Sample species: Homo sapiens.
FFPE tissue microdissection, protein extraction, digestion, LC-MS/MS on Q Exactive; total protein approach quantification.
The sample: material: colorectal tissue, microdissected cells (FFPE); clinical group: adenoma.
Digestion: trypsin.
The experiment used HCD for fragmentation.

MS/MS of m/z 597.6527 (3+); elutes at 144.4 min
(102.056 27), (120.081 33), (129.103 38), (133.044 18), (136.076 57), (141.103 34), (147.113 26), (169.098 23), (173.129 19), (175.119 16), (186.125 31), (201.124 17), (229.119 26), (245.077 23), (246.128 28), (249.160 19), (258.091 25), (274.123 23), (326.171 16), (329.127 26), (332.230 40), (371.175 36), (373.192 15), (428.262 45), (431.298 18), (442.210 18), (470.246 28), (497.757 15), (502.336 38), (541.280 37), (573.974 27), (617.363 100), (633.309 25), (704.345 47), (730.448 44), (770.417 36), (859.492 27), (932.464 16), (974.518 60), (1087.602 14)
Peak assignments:
147.113 → y1 +K
332.230 → y3 +GK
431.298 → y4 +V
502.336 → y5 +A
617.363 → y6 +D
730.448 → y7 +I
859.492 → y8 +E
974.518 → y9 +D
1087.602 → y10 +I
573.974 → y15^3+
169.098 → b2 +AP
329.127 → b3 +C[+57.0215]
442.210 → b4 +I
541.280 → b5 +V
704.345 → b6 +Y
932.464 → b8 +ID
129.103 → y1-18
141.103 → a2
186.125 → internal-GK
201.124 → internal-ID-28
229.119 → internal-ID
245.077 → internal-DE
246.128 → internal-C[+57.0215]I-28
258.091 → internal-PC[+57.0215]
274.123 → internal-C[+57.0215]I
371.175 → internal-PC[+57.0215]I
373.192 → internal-C[+57.0215]IV
470.246 → internal-PC[+57.0215]IV
633.309 → internal-PC[+57.0215]IVY
102.056 → E immonium
133.044 → C(cam) immonium
136.076 → Y immonium
Possible peptides:
1. APC[+57.0215]IVYIDEIDAVGKK	0.98
Mods: carbamidomethylation on C3
Precursor mass error: +4.4 ppm
Matched intensity: 84%
Backbone bonds with an ion: 14 of 15
Taxon: Homo sapiens
Observed mass: 1789.936 Da